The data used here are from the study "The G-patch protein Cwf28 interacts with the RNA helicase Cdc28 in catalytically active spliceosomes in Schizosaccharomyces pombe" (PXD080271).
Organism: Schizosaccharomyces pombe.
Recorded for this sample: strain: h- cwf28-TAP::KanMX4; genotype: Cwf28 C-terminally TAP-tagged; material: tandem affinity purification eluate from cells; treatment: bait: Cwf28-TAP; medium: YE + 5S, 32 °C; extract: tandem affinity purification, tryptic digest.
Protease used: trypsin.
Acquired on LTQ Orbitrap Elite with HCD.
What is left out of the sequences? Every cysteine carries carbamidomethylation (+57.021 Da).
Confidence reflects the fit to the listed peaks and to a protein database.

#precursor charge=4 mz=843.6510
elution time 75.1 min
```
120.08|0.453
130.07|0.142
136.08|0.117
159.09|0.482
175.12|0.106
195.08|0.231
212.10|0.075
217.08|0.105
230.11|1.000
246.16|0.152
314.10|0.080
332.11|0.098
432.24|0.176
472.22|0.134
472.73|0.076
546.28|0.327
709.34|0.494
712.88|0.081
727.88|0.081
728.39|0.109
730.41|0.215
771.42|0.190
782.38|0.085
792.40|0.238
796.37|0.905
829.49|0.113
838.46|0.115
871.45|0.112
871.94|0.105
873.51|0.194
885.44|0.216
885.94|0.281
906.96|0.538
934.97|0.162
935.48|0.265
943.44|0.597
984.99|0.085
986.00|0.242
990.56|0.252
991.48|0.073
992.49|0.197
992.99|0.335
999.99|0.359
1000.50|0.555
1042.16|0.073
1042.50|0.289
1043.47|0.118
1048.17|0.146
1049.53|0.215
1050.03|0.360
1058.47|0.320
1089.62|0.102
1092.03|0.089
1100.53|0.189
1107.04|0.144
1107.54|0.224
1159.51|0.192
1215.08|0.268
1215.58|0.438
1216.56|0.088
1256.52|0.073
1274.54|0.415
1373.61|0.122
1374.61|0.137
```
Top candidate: TQPGGDHLTLLHIWNEWVDTDFSYNWAR 0.90
PTMs: none | Formula: C155H215N41O45 | Intensity explained: 65% | Bonds covered: 13 of 27 | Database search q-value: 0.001 | Precursor neutral mass: 3370.575 Da | Termini: one end was not made by the enzyme | Order taken from the database: T1-Q2, P3-E16
Explained peaks: 120.08 (F immonium) | 136.08 (Y immonium) | 159.09 (W immonium) | 175.12 (y1) | 212.10 (b2-H2O) | 217.08 (DT internal) | 230.11 (b2) | 246.16 (y2) | 314.10 (DTD-H2O internal) | 332.11 (DTD internal) | 432.24 (y3) | 472.22 (y7++) | 546.28 (y4) | 709.34 (y5) | 796.37 (y6) | 906.96 (b16++) | 943.44 (y7) | 991.48 (b17-NH3++) | 999.99 (b17++) | 1000.50 (b17++ iso1) | 1049.53 (b18++) | 1050.03 (b18++ iso1) | 1058.47 (y8) | 1107.04 (b19++) | 1107.54 (b19++ iso1) | 1159.51 (y9) | 1215.08 (b21++) | 1215.58 (b21++ iso1) | 1274.54 (y10) | 1373.61 (y11) | 1374.61 (y11 iso1)